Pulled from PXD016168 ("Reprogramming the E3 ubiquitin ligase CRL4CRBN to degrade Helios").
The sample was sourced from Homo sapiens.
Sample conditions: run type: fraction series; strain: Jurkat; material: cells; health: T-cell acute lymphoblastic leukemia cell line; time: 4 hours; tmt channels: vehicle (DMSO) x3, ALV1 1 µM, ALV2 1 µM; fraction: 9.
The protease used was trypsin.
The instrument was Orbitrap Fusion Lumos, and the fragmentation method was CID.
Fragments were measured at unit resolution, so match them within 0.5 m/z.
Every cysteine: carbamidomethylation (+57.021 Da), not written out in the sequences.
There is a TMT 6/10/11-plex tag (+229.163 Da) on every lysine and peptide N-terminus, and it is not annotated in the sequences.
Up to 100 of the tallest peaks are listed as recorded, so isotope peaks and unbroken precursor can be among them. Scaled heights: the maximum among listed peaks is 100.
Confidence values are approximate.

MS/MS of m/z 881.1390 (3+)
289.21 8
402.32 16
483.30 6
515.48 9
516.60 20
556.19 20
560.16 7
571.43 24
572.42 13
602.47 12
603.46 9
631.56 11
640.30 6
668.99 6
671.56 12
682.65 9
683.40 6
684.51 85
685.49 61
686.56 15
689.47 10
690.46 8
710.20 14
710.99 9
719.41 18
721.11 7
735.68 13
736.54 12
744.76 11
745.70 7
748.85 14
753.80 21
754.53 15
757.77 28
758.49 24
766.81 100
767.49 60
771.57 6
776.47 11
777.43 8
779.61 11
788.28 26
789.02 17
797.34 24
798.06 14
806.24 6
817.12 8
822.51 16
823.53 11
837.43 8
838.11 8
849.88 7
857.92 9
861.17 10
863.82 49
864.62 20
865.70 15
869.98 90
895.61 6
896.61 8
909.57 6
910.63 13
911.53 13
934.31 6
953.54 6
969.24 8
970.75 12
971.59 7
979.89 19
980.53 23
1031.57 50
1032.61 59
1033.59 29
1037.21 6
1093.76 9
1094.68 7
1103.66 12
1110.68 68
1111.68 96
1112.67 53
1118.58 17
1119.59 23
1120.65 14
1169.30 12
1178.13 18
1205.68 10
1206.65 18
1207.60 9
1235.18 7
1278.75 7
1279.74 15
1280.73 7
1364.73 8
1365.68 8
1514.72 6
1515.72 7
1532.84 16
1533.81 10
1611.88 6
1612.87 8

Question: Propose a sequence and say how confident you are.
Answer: DLILPNGGTPAGTSSPASSSSLLNR
Assignment confidence: 0.99

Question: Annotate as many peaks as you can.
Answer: 766.81 (y16^2), 1111.68 (b22-H2O^2), 684.51 (b4), 1110.68 (b9), 1031.57 (y10), 758.49 (y7-H2O), 571.43 (b3), 979.89 (y21^2), 1118.58 (y11), 402.32 (y3), 602.47 (y5), 776.47 (y7), 1205.68 (y12), 689.47 (y6), 515.48 (y4), 682.65 (y14^2), 289.21 (y2), 817.12 (y17^2), 1278.75 (b11), 895.61 (b6), 806.24 (b15^2)

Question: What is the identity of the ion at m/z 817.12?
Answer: mz=817.12; ion=y17^2; description=the last 17 residues (TPAGTSSPASSSSLLNR), charge 2+

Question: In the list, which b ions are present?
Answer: b3, b4, b6, b9, b11 and b15.

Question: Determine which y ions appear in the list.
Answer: y2, y3, y4, y5, y6, y7, y10, y11, y12, y14, y16, y17 and y21.

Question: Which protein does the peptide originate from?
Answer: Sorting nexin-30 (SNX30, Q5VWJ9), residues 53 to 77.